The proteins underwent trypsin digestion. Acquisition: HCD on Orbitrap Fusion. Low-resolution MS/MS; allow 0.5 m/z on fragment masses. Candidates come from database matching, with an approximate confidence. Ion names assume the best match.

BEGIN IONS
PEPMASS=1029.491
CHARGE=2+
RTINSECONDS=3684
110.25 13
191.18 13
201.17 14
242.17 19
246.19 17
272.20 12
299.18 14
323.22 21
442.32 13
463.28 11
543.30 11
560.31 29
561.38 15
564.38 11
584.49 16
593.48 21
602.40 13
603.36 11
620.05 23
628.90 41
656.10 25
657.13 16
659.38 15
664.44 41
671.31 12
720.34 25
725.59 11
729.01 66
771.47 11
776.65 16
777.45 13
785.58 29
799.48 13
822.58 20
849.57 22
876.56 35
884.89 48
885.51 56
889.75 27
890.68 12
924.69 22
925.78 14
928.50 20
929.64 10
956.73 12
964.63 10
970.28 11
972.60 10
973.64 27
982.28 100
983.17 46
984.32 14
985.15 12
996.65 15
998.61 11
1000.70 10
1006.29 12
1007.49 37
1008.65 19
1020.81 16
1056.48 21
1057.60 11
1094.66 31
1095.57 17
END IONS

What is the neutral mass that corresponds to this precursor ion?
By the relation M = (m/z − 1.00728) × 2, M is 2056.967 Da.

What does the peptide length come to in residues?
Residues: 18.

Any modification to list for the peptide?
The answer is no.

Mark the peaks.
191.18 [y_2], 602.40 [y_6], 543.30 [b_4], 671.31 [b_5], 799.48 [b_6], 928.50 [b_7], 1056.48 [b_8], 628.90 [b_10++], 664.44 [b_11++], 729.01 [b_12++], 884.89 [b_15++], 272.20 [y_3-H2O], 771.47 [a_6], 1020.81 [parent-H2O++], 929.64 [b_7 M+1], 1057.60 [b_8 M+1]

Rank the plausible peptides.
ERQEQQEQEAAELQAVTA
Estimated probability: 0.99

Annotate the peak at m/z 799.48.
The signal at m/z 799.48 corresponds to b_6, namely the first 6 residues (ERQEQQ), charge 1+.

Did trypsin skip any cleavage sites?
1 left uncut: after R2.

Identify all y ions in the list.
y2 and y6.

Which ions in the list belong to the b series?
b4, b5, b6, b7, b8, b10, b11, b12 and b15.